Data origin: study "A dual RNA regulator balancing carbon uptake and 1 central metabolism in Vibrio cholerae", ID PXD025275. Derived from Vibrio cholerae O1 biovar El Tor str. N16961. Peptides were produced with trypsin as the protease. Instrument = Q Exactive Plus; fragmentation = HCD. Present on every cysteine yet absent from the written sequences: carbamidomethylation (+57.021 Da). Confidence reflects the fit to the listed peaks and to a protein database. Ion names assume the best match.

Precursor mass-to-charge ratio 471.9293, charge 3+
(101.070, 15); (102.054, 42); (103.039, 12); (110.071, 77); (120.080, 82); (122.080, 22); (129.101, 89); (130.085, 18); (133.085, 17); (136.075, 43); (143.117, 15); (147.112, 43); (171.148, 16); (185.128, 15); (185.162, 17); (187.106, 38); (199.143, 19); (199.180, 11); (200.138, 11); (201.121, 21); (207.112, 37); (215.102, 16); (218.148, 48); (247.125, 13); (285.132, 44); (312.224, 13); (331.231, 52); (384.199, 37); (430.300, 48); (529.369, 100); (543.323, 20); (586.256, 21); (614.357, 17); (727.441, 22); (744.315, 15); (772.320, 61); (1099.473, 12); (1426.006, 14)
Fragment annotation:
147.112	y1 +K
218.148	y2 +A
331.231	y3 +I
430.300	y4 +V
529.369	y5 +V
285.132	b2 +FH
384.199	b3 +V
586.256	b5 +SD
772.320	b7 +EG
129.101	y1-H2O
130.085	y1-NH3
200.138	y2-H2O
201.121	y2-NH3
171.148	internal VV-CO
185.128	internal IA
187.106	internal VS
199.143	internal VV
312.224	internal IVV
102.054	immonium E
110.071	immonium H
120.080	immonium F
Proposed sequence: FHVSDEGIVVIAK
Estimated probability: 99%
Modifications: none
Precursor error: -0.2 ppm
Share of listed intensity explained: 74%
Backbone bonds with an ion: 9 of 12
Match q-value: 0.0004
Protein: Glucose-1-phosphate adenylyltransferase 1 (glgC1, Q9KRB5)
Location: 387-399
Organism: Vibrio cholerae
Precursor neutral mass: 1412.766 Da
Order taken from the database: F1-H2, S4-D5, E6-G7